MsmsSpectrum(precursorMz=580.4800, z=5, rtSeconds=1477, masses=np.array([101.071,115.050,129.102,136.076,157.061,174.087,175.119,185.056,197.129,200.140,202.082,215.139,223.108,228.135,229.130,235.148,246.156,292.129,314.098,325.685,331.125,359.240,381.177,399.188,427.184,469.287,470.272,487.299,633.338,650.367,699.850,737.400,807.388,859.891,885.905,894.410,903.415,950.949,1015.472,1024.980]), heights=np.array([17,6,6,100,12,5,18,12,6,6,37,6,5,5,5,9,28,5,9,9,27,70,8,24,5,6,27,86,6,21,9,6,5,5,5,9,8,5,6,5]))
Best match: SNEINLQEFKMHEKDSGSSSYQIAR (prob. 0.90)
PTMs: none
Molecular formula: C122H192N36O44S
Theoretical neutral mass: 2897.3614 Da
Precursor error: +0.8 ppm
Explained intensity: 79%
Source protein: Small ribosomal subunit protein uS15 (rpsO, B2UNB0)
Taxon: Akkermansia muciniphila
Measured neutral mass: 2897.364 Da
Peaks accounted for: 175.12 [y1], 246.16 [y2], 359.24 [y3], 487.30 [y4], 650.37 [y5], 325.69 [y5^2+], 737.40 [y6], 202.08 [b2], 331.13 [b3], 229.13 [y2-NH3], 469.29 [y4-H2O], 470.27 [y4-NH3], 633.34 [y5-NH3], 185.06 [b2-NH3], 314.10 [b3-NH3], 427.18 [b4-NH3], 174.09 [a2], 200.14 [int(IN-CO)], 228.14 [int(IN)], 292.13 [int(YQ)], 101.07 [imm. Q], 136.08 [imm. Y]

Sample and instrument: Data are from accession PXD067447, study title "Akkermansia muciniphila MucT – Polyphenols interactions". Source species: Akkermansia muciniphila ATCC BAA-835. The sample: strain: MucT (ATCC BAA-835); material: cells; medium: basal medium; treatment: vehicle control; time: 21 h. Peptides were generated by digestion with trypsin. Acquisition details: instrument Orbitrap Exploris 480, fragmentation HCD.